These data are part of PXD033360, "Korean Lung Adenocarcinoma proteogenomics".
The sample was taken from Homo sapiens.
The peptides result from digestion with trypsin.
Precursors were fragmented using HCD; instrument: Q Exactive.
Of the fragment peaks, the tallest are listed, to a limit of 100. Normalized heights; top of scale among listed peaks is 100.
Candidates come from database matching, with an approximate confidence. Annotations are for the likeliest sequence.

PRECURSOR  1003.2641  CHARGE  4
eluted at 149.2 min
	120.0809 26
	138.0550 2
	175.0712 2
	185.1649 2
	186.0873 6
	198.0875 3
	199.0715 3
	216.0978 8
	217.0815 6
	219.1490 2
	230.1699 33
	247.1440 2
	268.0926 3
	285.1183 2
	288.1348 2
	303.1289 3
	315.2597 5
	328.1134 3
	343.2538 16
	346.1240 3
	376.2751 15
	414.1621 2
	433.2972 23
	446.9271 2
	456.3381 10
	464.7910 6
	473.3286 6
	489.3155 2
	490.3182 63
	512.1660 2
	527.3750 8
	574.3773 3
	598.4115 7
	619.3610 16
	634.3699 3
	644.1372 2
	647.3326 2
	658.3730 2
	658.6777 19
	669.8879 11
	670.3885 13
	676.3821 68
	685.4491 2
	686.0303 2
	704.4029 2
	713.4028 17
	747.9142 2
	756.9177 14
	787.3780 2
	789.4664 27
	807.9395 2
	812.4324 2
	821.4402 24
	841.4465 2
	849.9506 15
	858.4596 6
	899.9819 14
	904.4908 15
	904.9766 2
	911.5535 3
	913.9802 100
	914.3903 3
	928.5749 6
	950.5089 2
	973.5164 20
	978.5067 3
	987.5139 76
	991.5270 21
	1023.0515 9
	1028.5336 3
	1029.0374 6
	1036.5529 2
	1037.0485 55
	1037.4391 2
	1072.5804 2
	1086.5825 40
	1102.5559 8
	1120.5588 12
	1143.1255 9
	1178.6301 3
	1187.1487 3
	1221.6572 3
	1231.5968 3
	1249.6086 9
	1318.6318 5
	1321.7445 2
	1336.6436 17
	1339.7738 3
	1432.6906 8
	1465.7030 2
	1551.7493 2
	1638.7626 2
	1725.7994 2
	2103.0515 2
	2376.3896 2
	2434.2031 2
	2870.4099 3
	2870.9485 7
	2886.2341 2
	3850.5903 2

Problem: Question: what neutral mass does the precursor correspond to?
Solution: 4009.027 Da, from (m/z − 1.00728) × 4.

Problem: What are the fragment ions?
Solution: y1 +K(tmt) = 376.2751 | y2 +G = 433.2972 | y3 +G = 490.3182 | y4 +E = 619.3610 | y5 +G = 676.3821 | y6 +L = 789.4664 | y7 +D = 904.4908 | y8 +S = 991.5270 | y9 +E = 1120.5588 | y10 +E = 1249.6086 | y11 +S = 1336.6436 | y14 +SSQ = 1638.7626 | y15 +S = 1725.7994 | b1 +(tmt)-L = 343.2538 | b2 +I = 456.3381 | b3 +A = 527.3750 | b4 +A = 598.4115 | b5 +S = 685.4491 | b7 +SR = 928.5749 | b7(2+) = 464.7910 | b10(2+) +PNQ = 634.3699 | b11(2+) +A = 669.8879 | b12(2+) +S = 713.4028 | b13(2+) +S = 756.9177 | b14(2+) +E = 821.4402 | b15(2+) +G = 849.9506 | b16(2+) +Q = 913.9802 | b17(2+) +F = 987.5139 | b18(2+) +V = 1037.0485 | b19(2+) +V = 1086.5825 | b20(2+) +L = 1143.1255 | y5-18 = 658.3730 | y8-18 = 973.5164 | y9-18 = 1102.5559 | y10-18 = 1231.5968 | y11-18 = 1318.6318 | b7-17 = 911.5535 | b11-17 = 1321.7445 | b12-18(2+) = 704.4029 | b13-18(2+) = 747.9142 | b14-18(2+) = 812.4324 | b16-18(2+) = 904.9766 | b17-18(2+) = 978.5067 | b18-17(2+) = 1028.5336 | a1 = 315.2597 | int SS = 175.0712 | int GQ = 186.0873 | int SQ-18 = 198.0875 | int SE-18 = 199.0715 | int SQ = 216.0978 | int SE = 217.0815 | int FV-28 = 219.1490 | int FV = 247.1440 | int SSQ-18 = 285.1183 | int SSQ = 303.1289 | int SEE-18 = 328.1134 | int SEE = 346.1240 | F immonium = 120.0809 | tag ion = 230.1699 | b11(2+) iso1 = 670.3885 | b18-17(2+) iso1 = 1029.0374

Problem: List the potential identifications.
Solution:
1) (tmt)-LIAASSRPNQASSEGQFVVLSSSQSEESDLGEGGK(tmt): 99%